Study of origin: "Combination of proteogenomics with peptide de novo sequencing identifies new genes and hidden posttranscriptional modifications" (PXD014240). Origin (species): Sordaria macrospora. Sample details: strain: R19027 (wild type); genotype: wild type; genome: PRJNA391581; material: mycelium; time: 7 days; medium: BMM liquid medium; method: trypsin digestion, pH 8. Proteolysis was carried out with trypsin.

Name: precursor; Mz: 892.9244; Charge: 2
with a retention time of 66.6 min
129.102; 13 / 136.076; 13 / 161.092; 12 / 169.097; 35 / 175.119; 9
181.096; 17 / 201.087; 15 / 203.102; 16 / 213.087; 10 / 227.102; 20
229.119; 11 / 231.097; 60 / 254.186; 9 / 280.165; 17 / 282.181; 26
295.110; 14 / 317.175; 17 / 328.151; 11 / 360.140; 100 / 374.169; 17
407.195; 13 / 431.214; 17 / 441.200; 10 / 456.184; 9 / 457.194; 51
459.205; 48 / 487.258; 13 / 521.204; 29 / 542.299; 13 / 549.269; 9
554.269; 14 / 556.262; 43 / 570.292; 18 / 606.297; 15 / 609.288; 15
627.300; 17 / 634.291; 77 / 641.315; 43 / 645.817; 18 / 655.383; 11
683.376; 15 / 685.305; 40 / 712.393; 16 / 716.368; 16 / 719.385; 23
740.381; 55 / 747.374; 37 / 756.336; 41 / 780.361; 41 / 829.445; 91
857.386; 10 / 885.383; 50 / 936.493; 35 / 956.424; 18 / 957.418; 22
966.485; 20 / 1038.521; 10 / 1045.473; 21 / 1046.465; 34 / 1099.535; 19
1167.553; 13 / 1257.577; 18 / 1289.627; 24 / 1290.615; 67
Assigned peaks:
161.092 → y2
1045.473 → y10
231.097 → b2
360.140 → b3
459.205 → b4
556.262 → b5
627.300 → b6
740.381 → b7
966.485 → b9
213.087 → b2-H2O
441.200 → b4-H2O
609.288 → b6-H2O
203.102 → a2
431.214 → a4
282.181 → internal-PAI
328.151 → internal-PET
457.194 → internal-PETE
685.305 → internal-PETEVE
Leading candidate: TEEVPAIPETEVEAEAA
Assignment confidence: very high, 99%
Modifications: none
Molecular formula: C76H121N17O32
Explained intensity: 34%
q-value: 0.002
Precursor neutral mass: 1783.834 Da
Stretches of unproven order: T1-E2, P8-E9, T10-E15